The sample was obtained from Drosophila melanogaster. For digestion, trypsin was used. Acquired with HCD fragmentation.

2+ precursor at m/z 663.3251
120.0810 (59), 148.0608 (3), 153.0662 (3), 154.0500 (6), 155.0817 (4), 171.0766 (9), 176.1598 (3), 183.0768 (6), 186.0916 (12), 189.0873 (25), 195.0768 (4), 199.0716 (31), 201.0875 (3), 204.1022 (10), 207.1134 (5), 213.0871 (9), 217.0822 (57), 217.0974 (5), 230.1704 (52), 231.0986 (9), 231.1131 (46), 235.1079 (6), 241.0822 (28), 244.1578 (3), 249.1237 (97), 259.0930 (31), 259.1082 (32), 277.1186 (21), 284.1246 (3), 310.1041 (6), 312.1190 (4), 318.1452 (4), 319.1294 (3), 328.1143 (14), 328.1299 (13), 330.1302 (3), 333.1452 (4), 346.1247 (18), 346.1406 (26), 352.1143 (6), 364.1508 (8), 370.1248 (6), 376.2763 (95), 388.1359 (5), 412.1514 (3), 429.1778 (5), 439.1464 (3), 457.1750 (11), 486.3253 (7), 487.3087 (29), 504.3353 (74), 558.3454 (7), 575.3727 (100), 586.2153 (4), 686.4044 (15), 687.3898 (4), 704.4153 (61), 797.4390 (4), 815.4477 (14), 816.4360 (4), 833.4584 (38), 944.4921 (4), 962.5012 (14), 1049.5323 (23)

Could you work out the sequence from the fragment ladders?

Precursor m/z = 663.3251, charge = 2+, neutral mass = 1324.636 Da.

y-ion series, C-terminus onward, starting at 19.018 (water plus a proton):
y1 376.2763: +357.2585 = K(+229.16)
y2 504.3353: +128.0590 = Q
y3 575.3727: +71.0374 = A
y4 704.4153: +129.0426 = E
y5 833.4584: +129.0431 = E
y6 962.5012: +129.0428 = E
y7 1049.5323: +87.0311 = S
MH+ exceeds the last y ion by 276.11, corresponding to a gap (could be E + F, in either order)

From the N-terminus, the b series, with one proton (1.007) as its origin:
b2 277.1186: +276.1113 = a gap (could be E + F, in either order)
b3 364.1508: +87.0322 = S

Putting the steps together: (276.1113 Da)SEEEAQK[TMT6plex]. This is not a full sequence.

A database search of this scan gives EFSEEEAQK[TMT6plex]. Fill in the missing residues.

EF weighs 276.111, for the gap of 276.1113.
Whole peptide: calculated 1324.635 Da, measured 1324.636.

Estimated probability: 0.99
Assignments: 120.08 -> F immonium; 183.08 -> int(EA-H2O); 189.09 -> int(SE-CO); 199.07 -> int(SE-H2O); 201.09 -> int(EA); 207.11 -> int(FS-CO); 217.08 -> int(SE); 217.10 -> int(FS-H2O); 230.17 -> cleaved tag; 231.10 -> int(EE-CO); 235.11 -> int(FS); 241.08 -> int(EE-H2O); 249.12 -> a2; 259.09 -> int(EE); 259.11 -> b2-H2O; 277.12 -> b2; 312.12 -> int(EEA-H2O); 328.11 -> int(SEE-H2O); 330.13 -> int(EEA); 346.12 -> int(SEE); 346.14 -> b3-H2O; 364.15 -> b3; 370.12 -> int(EEE-H2O); 376.28 -> y1; 388.14 -> int(EEE); 486.33 -> y2-H2O; 487.31 -> y2-NH3; 504.34 -> y2; 558.35 -> y3-NH3; 575.37 -> y3; 686.40 -> y4-H2O; 687.39 -> y4-NH3; 704.42 -> y4; 815.45 -> y5-H2O; 816.44 -> y5-NH3; 833.46 -> y5; 944.49 -> y6-H2O; 962.50 -> y6; 1049.53 -> y7